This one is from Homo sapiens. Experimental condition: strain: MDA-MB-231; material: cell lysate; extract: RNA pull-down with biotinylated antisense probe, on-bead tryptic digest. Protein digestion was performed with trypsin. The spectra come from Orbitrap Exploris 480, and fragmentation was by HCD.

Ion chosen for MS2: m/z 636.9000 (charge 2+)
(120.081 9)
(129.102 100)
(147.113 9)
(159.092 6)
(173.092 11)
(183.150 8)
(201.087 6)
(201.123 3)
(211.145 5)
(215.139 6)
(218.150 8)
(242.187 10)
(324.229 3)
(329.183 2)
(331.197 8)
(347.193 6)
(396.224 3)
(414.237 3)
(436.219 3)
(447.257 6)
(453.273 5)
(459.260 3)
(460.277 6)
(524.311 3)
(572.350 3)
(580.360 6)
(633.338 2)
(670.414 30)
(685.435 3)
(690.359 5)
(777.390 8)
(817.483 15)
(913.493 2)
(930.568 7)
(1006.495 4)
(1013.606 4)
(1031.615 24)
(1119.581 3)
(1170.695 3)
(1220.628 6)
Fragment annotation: 120.08 (imm F); 129.10 (y1-H2O); 147.11 (y1); 201.12 (y2-NH3); 218.15 (y2); 242.19 (b2); 324.23 (PLI internal); 329.18 (y3-H2O); 347.19 (y3); 453.27 (PLIE internal); 459.26 (TLFP internal); 460.28 (y4); 524.31 (PLIEA internal); 580.36 (y10++); 670.41 (y6); 817.48 (y7); 930.57 (y8); 1013.61 (y9-H2O); 1031.62 (y9)
Best match: IKTLFPLIEAK, probability 99%
Modified residues: none | Elemental formula: C62H105N13O15 | Error: +0.1 ppm | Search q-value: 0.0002 | Protein: X-ray repair cross-complementing protein 5 (XRCC5, P13010) | Location: 533-543 | Protein's organism: Homo sapiens | Observed mass: 1271.785 Da | Residues whose order the peaks leave open: P6-L7